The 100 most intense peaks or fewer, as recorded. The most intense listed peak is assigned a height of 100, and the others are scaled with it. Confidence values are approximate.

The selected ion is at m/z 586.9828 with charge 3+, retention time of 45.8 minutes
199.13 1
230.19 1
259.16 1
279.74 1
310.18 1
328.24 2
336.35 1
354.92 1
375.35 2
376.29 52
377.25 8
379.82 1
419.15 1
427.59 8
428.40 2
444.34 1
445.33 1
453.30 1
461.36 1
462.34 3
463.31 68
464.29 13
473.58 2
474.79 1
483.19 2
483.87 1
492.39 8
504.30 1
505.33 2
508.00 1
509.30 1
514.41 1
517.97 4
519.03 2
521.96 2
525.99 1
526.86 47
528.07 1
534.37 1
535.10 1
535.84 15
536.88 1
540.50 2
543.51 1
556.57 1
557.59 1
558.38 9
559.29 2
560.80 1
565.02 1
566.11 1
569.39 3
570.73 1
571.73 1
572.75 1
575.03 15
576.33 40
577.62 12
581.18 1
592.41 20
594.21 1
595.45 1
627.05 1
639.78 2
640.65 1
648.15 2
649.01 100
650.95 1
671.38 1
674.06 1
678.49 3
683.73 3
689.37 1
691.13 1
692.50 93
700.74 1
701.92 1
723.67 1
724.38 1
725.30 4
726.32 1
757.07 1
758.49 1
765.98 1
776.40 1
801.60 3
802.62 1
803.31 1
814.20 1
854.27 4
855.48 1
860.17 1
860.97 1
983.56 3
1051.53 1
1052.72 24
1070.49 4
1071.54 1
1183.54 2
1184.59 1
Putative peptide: (+229.16)-YSNMEESLLSK(+229.16), 0.99
Mods: a TMT 6/10/11-plex tag on the N-terminus and a TMT 6/10/11-plex tag on K11
Elemental formula: C71[13C]8H129N15[15N]2O25S
Precursor mass error: -0.5 ppm
Source protein: Phosphatidylinositol 4-kinase alpha (PI4KA, P42356)
Protein positions: 197-207
Precursor neutral mass: 1757.927 Da
Order not fixed by the main ion series: Y1-M4
Assignments: y1 at 376.29 | y1 iso1 at 377.25 | b5++ at 427.59 | b2-H2O at 462.34 | y2 at 463.31 | y2 iso1 at 464.29 | b6++ at 492.39 | y7++ at 517.97 | b7-H2O++ at 526.86 | b7++ at 535.84 | y3-H2O at 558.38 | y3-H2O iso1 at 559.29 | y8-NH3++ at 575.03 | y3 at 576.33 | b8++ at 592.41 | b9++ at 649.01 | b10++ at 692.50 | b4 at 725.30 | b4 iso1 at 726.32 | b5 at 854.27 | b6 at 983.56 | b7 at 1070.49 | b7 iso1 at 1071.54

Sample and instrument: The sample under study is from Homo sapiens. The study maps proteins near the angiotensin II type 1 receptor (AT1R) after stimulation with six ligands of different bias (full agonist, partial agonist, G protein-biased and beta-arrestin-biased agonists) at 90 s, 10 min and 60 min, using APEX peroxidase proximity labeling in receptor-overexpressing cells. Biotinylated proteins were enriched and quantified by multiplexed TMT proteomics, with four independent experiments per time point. The sample: material: cells (streptavidin-enriched proximity-labeled proteins); genotype: doxycycline-inducible AT1R-APEX overexpression; extract: biotin-streptavidin enrichment; method: TMT multiplexed labeling, Orbitrap. Proteins were cut into peptides with trypsin. Frag. method: CID. Fragments were measured at unit resolution, so match them within 0.5 m/z.